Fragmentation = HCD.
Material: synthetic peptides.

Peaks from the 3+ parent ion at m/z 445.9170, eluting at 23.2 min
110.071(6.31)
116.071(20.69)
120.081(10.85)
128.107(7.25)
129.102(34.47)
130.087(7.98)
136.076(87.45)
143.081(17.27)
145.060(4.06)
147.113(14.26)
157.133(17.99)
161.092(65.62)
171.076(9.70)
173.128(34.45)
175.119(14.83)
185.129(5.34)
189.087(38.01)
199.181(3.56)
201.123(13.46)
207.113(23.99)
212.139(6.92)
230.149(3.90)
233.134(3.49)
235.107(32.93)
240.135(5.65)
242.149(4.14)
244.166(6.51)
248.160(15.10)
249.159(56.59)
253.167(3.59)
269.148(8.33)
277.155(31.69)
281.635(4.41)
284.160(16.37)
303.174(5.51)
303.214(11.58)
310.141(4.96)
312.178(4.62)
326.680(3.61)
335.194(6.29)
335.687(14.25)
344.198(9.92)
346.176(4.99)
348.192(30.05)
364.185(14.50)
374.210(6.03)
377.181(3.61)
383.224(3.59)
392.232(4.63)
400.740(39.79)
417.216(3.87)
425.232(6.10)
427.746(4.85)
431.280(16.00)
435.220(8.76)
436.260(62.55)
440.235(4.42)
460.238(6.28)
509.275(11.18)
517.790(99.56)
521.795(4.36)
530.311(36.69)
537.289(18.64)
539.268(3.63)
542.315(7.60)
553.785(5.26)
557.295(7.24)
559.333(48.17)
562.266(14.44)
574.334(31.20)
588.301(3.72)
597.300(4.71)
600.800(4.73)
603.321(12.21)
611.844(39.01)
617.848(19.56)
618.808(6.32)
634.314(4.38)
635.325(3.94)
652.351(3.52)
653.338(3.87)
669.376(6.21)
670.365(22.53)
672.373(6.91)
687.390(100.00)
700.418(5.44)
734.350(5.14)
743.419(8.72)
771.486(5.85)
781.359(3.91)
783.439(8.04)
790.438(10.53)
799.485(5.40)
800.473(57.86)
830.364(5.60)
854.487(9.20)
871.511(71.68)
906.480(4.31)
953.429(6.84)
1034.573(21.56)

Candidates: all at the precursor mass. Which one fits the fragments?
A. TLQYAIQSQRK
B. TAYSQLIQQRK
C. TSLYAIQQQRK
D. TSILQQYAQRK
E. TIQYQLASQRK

Option C. A count of matched b and y ions gives 4 for A, 5 for B, 14 for C, 8 for D and 5 for E.

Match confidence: secure, 99%
Labelled peaks: 129.102 -> y1-H2O, 130.087 -> y1-NH3, 136.076 -> immonium Y, 147.113 -> y1, 157.133 -> int. AI-CO, 161.092 -> a2, 171.076 -> b2-H2O, 173.128 -> int. SL-CO, 185.129 -> int. AI, 189.087 -> b2, 201.123 -> int. SL, 207.113 -> int. YA-CO, 235.107 -> int. YA, 242.149 -> int. IQ, 249.159 -> int. LY-CO, 277.155 -> int. LY, 284.160 -> b3-H2O, 303.214 -> y2, 335.687 -> y5-NH3^2, 344.198 -> y5^2, 346.176 -> int. SLY-H2O, 348.192 -> int. LYA, 364.185 -> int. SLY, 383.224 -> y9^3, 392.232 -> y6-NH3^2, 400.740 -> y6^2, 427.746 -> y7-NH3^2, 436.260 -> y7^2, 509.275 -> y8-NH3^2, 517.790 -> y8^2, 559.333 -> y4, 574.334 -> y9^2, 617.848 -> y10^2, 670.365 -> y5-NH3, 687.390 -> y5, 800.473 -> y6, 854.487 -> y7-NH3, 871.511 -> y7, 1034.573 -> y8